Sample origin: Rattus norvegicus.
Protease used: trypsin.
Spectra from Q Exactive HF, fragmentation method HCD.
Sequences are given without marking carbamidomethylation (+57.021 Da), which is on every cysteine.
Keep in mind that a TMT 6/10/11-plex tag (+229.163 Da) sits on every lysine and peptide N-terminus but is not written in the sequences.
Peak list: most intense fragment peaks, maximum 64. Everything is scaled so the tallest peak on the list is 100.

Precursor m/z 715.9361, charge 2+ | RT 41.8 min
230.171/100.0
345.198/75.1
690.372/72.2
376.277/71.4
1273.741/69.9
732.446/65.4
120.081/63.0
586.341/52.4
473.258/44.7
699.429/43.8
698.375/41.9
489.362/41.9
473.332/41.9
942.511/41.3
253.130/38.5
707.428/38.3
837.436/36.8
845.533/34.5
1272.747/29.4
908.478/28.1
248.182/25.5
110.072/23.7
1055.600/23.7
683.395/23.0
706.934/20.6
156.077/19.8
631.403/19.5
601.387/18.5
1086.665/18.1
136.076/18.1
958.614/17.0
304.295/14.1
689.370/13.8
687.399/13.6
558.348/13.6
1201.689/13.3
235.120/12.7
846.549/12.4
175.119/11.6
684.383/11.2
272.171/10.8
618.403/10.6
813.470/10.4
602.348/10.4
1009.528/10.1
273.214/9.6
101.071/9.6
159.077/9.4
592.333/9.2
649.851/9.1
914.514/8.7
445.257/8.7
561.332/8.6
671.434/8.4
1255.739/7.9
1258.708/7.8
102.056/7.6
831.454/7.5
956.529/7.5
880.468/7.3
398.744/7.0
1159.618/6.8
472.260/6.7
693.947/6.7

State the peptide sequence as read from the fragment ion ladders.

Converting the precursor at m/z 715.9361 (2+) to neutral mass gives 1429.858 Da.

The y ladder begins at 19.018 (water plus a proton) and is read from the C-terminus:
y1 376.277: +357.259 = K(+229.16)
y2 489.362: +113.085 = L/I
y3 618.403: +129.041 = E
y4 732.446: +114.043 = N
y5 845.533: +113.087 = L/I
y6 958.614: +113.081 = L/I
y7 1086.665: +128.051 = Q
Subtract the last y ion from the whole peptide (MH+): 344.20 = D with the terminal +229.16

Starting from a proton (1.007), the b series reads from the N-terminus:
b1 345.198: +344.191 = D with the terminal +229.16
b2 473.258: +128.060 = Q
b3 586.341: +113.083 = L/I
b4 699.429: +113.088 = L/I
b5 813.470: +114.041 = N
b6 942.511: +129.041 = E
b7 1055.600: +113.089 = L/I
Whole peptide (MH+, less water) minus the last b ion: 357.25 = K(+229.16)

The matching sequence is DQLINELK, which has a calculated mass of 1429.855 Da. The steps do not tell L from I, so the letters chosen there are not shown by the ladders.

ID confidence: 99%
Peak annotations: {"immonium Q": 101.071, "immonium E": 102.056, "cleaved tag": 230.171, "b1": 345.198, "y1": 376.277, "a2": 445.257, "b2": 473.258, "y2": 489.362, "a3": 558.348, "b3": 586.341, "y3": 618.403, "a4": 671.434, "b4": 699.429, "precursor-H2O++": 706.934, "precursor-NH3++": 707.428, "y4": 732.446, "b5": 813.470, "y5": 845.533, "a6": 914.514, "b6": 942.511, "y6": 958.614, "b7": 1055.600, "y7": 1086.665}